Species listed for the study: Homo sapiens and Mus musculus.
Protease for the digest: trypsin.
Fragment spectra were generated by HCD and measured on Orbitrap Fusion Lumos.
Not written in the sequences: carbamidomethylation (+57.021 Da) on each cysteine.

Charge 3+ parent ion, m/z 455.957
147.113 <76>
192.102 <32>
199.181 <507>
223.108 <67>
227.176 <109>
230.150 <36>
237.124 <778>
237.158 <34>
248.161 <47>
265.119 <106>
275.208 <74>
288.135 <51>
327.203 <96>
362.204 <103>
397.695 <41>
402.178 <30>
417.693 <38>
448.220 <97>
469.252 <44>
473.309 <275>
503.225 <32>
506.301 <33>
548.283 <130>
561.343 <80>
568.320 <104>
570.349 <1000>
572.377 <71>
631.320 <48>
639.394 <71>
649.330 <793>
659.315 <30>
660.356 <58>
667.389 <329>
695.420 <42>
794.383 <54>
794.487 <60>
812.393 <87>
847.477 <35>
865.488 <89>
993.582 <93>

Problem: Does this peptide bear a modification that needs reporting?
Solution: No, there is none to report.

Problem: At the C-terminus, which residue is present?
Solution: Lysine, i.e. K.

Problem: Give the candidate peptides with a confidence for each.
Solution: LIPRNTVVPTKK (prob. 0.99)

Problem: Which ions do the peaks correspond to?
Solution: 147.113 = y1 | 275.208 = y2 | 473.309 = y4 | 237.158 = y4++ | 572.377 = y5 | 570.349 = y10++ | 227.176 = b2 | 695.420 = b6 | 794.487 = b7 | 561.343 = y10-H2O++ | 199.181 = a2 | 327.203 = int(PTK) | 469.252 = int(PRNT) | 568.320 = int(PRNTV) | 667.389 = int(PRNTVV)

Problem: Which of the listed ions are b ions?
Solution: b2, b6 and b7.

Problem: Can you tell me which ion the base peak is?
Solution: The ion y10++ accounts for m/z 570.349: the last 10 residues (PRNTVVPTKK), charge 2+.